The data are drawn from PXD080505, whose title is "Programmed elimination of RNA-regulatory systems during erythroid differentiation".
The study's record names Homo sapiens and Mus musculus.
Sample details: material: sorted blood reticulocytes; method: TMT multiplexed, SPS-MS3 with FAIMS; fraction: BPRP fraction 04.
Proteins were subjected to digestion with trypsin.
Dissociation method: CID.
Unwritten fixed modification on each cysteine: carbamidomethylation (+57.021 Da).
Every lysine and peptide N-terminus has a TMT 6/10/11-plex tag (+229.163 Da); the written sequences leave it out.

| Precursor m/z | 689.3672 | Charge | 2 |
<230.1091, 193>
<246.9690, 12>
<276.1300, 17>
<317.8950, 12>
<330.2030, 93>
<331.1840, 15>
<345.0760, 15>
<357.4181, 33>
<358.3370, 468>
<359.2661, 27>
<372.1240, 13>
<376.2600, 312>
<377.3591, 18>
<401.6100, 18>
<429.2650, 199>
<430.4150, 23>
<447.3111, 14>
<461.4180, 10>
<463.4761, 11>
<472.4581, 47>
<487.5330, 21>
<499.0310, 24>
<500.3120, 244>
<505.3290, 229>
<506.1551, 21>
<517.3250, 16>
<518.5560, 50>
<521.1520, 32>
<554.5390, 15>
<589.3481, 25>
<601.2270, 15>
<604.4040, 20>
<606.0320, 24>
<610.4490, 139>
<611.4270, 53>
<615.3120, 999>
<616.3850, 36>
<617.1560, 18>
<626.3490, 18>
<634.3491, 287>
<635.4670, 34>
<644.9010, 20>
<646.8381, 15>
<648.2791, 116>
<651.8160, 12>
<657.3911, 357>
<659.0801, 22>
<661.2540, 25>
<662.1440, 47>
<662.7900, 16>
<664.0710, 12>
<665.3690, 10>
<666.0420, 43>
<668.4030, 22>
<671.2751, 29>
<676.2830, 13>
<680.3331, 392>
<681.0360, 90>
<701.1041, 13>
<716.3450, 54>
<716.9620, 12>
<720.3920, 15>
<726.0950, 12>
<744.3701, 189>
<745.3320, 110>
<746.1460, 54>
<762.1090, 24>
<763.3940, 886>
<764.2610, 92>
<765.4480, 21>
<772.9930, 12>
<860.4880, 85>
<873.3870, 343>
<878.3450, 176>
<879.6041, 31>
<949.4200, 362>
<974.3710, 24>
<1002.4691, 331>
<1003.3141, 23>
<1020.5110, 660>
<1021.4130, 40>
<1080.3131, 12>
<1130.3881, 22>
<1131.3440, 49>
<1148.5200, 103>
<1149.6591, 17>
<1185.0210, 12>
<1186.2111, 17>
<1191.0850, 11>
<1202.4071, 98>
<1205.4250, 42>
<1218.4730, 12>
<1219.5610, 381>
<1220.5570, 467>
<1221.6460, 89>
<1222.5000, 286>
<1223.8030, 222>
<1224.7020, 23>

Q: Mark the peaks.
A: b2+ (429.2650) | b3+ (500.3120) | y2+ (505.3290) | b4+ (615.3120) | y3+ (634.3491) | b5+ (744.3701) | y4+ (763.3940) | b6+ (873.3870) | b7+ (1002.4691) | y7+ (1020.5110)

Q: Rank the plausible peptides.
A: QAADEEEK
P(correct): 99%
Other possibilities: none

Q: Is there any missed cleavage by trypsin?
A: No missed cleavages.

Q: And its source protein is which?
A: Protein PRRC2A (Prrc2a, Q7TSC1, Mus musculus), residues 812 to 819.

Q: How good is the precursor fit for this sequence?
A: Using the theoretical m/z of 689.3667, one obtains an error of +0.7 ppm.

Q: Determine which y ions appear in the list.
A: y2, y3, y4 and y7.